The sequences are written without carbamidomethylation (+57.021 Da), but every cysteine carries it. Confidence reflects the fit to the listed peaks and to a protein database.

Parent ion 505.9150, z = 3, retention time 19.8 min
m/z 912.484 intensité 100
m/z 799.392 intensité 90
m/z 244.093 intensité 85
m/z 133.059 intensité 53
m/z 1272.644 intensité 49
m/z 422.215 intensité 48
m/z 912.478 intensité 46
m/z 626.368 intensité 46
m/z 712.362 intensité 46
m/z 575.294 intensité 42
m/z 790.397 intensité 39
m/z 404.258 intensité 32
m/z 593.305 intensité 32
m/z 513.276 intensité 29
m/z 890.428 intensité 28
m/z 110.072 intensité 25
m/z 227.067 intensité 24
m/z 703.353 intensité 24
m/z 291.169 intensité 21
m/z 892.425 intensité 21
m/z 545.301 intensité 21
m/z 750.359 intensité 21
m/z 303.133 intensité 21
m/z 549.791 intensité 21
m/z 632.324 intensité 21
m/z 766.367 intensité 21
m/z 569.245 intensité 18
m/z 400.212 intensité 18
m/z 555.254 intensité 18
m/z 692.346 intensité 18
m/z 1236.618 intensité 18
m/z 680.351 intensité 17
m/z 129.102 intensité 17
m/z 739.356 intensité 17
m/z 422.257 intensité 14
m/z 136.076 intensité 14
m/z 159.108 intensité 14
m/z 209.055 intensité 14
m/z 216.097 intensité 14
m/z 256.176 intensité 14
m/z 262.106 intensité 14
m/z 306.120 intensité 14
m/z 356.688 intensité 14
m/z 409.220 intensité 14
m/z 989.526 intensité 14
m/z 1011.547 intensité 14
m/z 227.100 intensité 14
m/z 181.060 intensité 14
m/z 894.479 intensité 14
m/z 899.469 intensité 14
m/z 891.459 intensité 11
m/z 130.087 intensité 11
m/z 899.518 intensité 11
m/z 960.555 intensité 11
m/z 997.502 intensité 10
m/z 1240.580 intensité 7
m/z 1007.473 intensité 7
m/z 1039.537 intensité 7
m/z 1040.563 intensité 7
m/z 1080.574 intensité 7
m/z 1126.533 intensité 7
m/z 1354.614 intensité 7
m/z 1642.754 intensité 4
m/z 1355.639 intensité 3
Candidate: DQSSSVLSHGELEK
ID confidence: 0.99
PTMs: none
Formula: C62H102N18O26
Monoisotopic mass: 1514.7213 Da
Error: +1.3 ppm
Cleavages seen: 9 of 13
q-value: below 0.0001
Precursor neutral mass: 1514.723 Da
Explained peaks: 575.294: y5, 712.362: y6, 356.688: y6^2+, 799.392: y7, 912.478: y8, 1011.547: y9, 549.791: y10^2+, 593.305: y11^2+, 1272.644: y12, 244.093: b2, 1240.580: b12, 129.102: y1-18, 130.087: y1-17, 894.479: y8-18, 1080.574: y10-18, 692.346: y13-17^2+, 227.067: b2-17, 555.254: b11-18^2+, 216.097: a2, 303.133: a3, 110.072: immonium H

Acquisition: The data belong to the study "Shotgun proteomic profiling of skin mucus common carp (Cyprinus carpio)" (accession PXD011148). The sample material stems from Cyprinus carpio. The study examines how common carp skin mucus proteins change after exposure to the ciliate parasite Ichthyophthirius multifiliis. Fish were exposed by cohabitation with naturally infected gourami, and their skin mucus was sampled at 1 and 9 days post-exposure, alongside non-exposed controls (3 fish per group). Sample details: material: skin mucus; treatment: Ichthyophthirius multifiliis exposure by cohabitation; time: 1 day post-exposure; group: exposed 1 day. Digestion protease: trypsin. Measurements were performed with TripleTOF 5600 as the instrument.